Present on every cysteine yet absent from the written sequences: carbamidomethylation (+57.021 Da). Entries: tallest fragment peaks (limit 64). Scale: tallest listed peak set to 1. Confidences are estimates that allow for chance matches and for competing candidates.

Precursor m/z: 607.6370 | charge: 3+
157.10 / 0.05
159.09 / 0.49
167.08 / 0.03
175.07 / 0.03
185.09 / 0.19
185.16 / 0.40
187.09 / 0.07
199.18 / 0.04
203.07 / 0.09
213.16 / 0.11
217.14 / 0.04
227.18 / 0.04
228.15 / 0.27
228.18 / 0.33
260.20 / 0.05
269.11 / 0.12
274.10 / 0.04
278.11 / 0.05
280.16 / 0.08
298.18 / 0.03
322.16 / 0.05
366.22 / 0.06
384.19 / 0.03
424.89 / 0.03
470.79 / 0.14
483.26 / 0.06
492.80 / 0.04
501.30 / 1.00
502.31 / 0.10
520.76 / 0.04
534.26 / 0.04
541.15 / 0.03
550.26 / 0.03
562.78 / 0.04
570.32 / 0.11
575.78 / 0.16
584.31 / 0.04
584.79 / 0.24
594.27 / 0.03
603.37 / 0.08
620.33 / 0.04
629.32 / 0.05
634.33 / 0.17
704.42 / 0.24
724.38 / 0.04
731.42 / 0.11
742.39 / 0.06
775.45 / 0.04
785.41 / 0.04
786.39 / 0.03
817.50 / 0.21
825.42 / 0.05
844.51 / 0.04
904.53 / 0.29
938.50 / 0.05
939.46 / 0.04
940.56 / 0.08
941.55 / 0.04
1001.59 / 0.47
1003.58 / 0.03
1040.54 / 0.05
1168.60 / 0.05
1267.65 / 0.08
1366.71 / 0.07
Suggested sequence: TPNAVVGHYTQVVWYS
Match probability: 0.99
Lower-ranked matches: -
Modifications: none
Formula: C85H121N21O24
Intensity explained: 21%
Backbone bonds with an ion: 8 of 15
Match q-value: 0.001
Order not shown by the fragments: T1-A4, V6-Y9, Y15-S16
What each peak is: W immonium at 159.09; y2 at 269.11; b4 at 384.19; b5 at 483.26; b10^2 at 520.76; b11-H2O^2 at 575.78; b11^2 at 584.79; b12^2 at 634.33; b9 at 939.46; b12 at 1267.65; b13 at 1366.71

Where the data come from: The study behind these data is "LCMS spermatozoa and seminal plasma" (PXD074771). Sample: Equus caballus. Experimental condition: material: spermatozoa (semen pellet). The digesting enzyme was trypsin. Instrument = Q Exactive HF; fragmentation = HCD.